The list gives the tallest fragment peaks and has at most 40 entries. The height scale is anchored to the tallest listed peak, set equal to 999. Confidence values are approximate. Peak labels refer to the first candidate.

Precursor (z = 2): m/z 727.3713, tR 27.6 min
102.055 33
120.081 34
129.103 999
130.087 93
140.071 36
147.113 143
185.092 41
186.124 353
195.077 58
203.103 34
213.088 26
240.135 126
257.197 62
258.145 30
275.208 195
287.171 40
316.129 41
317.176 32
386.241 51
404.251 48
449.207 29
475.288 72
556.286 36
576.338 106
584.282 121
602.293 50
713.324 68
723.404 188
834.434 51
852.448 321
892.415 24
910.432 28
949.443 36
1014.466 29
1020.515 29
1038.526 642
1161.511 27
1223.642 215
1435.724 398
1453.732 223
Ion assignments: 147.113 is y1 +K; 275.208 is y2 +K; 404.251 is y3 +E; 475.288 is y4 +A; 576.338 is y5 +T; 723.404 is y6 +F; 852.448 is y7 +E; 1038.526 is y8 +W; 1223.642 is y10 +GK; 602.293 is b5; 129.103 is y1-H2O; 130.087 is y1-NH3; 257.197 is y2-H2O; 386.241 is y3-H2O; 834.434 is y7-H2O; 1020.515 is y8-H2O; 213.088 is b2-H2O; 584.282 is b5-H2O; 713.324 is b6-H2O; 102.055 is a1; 203.103 is a2; 1453.732 is precursor; 186.124 is internal GK; 240.135 is internal EK-H2O; 258.145 is internal EK; 287.171 is internal TGK; 316.129 is internal WE; 449.207 is internal EFTA; 120.081 is imm. F
Peptide call: ETGKWEFTAEKK
Confidence: near certain, 99%
Other candidates: none close
Modified residues: none
Chemical formula: C66H100N16O21
Theoretical neutral mass: 1452.7249 Da
Share of listed intensity explained: 86%
Bonds covered: 9 of 11
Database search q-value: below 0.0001
Order not fixed by the main ion series: E1-T2, G3-K4

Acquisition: Conditions of this sample: organism: Treponema phagedenis; material: cell pellet. Cleaved with trypsin. The measurements were made on Q Exactive.